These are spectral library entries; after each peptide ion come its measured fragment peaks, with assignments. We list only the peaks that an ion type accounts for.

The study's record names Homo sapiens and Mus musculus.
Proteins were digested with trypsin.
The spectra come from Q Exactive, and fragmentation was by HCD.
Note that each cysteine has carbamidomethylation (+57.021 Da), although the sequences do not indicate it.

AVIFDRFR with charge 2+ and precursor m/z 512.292
72.0816,"29.3" = Imm-V
86.0971,"100.0" = Imm-L/I
112.0873,"7.0" = Imm-R-NH3
120.0811,"54.9" = Imm-F
143.1180,"35.9" = a2
171.1129,"25.3" = b2
175.1191,"21.8" = y1
322.1876,"5.5" = y2
427.2386,"12.0" = y6 2+
478.2914,"6.8" = y3
723.3577,"15.3" = y5-NH3
836.4413,"12.5" = y6-NH3
Confidence in the match: confident

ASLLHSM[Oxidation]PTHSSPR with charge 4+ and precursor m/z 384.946
110.0717,"100.0" = Imm-H
131.0816,"34.3" = a2
159.0766,"24.2" = b2
173.1286,"59.5" = SL-CO internal
175.1192,"24.0" = y1
201.1237,"33.3" = SL internal
225.0985,"17.1" = HS internal
251.1512,"27.8" = LH internal
292.1505,"18.5" = y5 2+
391.2007,"32.1" = y7 2+
422.5400,"18.2" = b12 3+
446.2354,"53.1" = y4
476.2365,"22.8" = y9-CH4SO 2+
489.2438,"25.7" = y13 3+
508.2359,"28.8" = y9 2+
544.7653,"26.0" = y10-CH4SO 2+
567.7606,"17.1" = y10-H2O 2+
576.7655,"42.7" = y10 2+
583.2957,"35.1" = y5
781.3941,"41.2" = y7
Confidence in the match: confident